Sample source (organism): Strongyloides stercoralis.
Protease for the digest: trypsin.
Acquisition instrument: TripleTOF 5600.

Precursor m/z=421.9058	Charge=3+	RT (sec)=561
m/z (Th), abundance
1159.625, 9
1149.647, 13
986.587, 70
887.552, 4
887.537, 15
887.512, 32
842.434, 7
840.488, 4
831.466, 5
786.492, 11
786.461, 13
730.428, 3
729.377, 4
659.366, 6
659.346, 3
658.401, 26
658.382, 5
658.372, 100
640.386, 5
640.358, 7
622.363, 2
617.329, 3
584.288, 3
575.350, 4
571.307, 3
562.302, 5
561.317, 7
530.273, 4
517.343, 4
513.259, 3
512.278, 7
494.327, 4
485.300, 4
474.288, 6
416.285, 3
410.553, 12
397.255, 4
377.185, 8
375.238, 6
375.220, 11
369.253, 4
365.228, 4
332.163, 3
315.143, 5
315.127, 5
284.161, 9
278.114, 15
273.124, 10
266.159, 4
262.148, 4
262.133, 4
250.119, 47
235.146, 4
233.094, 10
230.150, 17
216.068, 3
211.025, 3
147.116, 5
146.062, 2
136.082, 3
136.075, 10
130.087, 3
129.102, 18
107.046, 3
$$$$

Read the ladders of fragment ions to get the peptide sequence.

The precursor is at m/z 421.9058, its charge is 3+, and its neutral mass is 1262.696 Da.

The y ladder begins at 19.018 (water plus a proton) and is read from the C-terminus:
y? 375.220: +356.202 = an unresolved gap
y? 474.288: +99.068 = V
y? 561.317: +87.029 = S
y? 658.382: +97.065 = P
y? 786.461: +128.079 = K
y? 887.512: +101.051 = T
y? 986.587: +99.075 = V
y? 1149.647: +163.060 = Y
Taking the last y ion from MH+ leaves 114.06 = N

We read the b series from the N-terminus, starting from a proton (1.007):
b2 278.114: +277.107 = a gap, perhaps N + Y
b3 377.185: +99.071 = V

Combined: NYVTKPSV<gap 356.202>. These steps give only the mass of each gap.

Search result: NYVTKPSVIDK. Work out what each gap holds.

Gap 356.202 -> IDK (356.206)
Calculated mass 1262.687 Da; observed 1262.696 Da.

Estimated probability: 99%
Fragment matches:
- y1-H2O, 129.102
- y1-NH3, 130.087
- Imm-Y, 136.075
- a2, 250.119
- b2, 278.114
- internal PSV, 284.161
- y3, 375.220
- b3, 377.185
- y4, 474.288
- y5, 561.317
- y6-H2O, 640.358
- y6, 658.382
- y7, 786.461
- y8, 887.512
- y9, 986.587
- y10, 1149.647